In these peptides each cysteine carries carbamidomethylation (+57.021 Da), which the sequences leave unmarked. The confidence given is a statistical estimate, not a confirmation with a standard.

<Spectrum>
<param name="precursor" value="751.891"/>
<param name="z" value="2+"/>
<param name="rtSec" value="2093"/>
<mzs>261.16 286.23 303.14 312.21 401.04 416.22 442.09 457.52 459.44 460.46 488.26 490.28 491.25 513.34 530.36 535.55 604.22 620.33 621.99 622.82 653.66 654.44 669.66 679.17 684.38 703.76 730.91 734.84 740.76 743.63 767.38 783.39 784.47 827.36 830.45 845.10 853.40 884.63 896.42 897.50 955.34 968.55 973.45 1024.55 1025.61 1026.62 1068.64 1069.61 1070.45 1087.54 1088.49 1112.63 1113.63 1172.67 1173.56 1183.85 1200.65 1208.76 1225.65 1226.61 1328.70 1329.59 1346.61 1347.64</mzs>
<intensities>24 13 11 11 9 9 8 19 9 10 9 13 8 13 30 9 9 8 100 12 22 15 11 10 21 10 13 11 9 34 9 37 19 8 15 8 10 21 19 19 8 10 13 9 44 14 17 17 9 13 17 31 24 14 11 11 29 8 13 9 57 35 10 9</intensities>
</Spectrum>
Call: MEISELNRNIQR
Probability correct: 99%
Next best: nothing close
Modifications: none
Chemical formula: C61H107N21O21S
Theoretical neutral mass: 1501.7671 Da
Share of listed intensity explained: 47%
Bonds covered: 7 of 11
From protein: Keratin, type II cytoskeletal 1b (Krt77, Q6IFZ6)
Taxon: Mus musculus
Order not shown by the fragments: M1-E2, I3-E5, N7-R8
Peak annotations:
303.14,y2
416.22,y3
530.36,y4
401.04,y6++
457.52,y7++
621.99,y10++
261.16,b2
973.45,b8
1087.54,b9
1200.65,b10
1328.70,b11
286.23,y2-NH3
1025.61,y8-NH3
1112.63,y9-NH3
955.34,b8-H2O
1069.61,b9-H2O
1026.62,y8-NH3 isotope
1070.45,b9-H2O isotope
1113.63,y9-NH3 isotope
1329.59,b11 isotope

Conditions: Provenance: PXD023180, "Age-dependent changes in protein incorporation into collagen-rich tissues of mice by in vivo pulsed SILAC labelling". The analysed material came from Mus musculus. Conditions of this sample: treatment: pulsed SILAC heavy lysine diet. Digestion enzyme: trypsin. Fragmentation type: CID. Expect fragment mass errors of up to 0.5 m/z.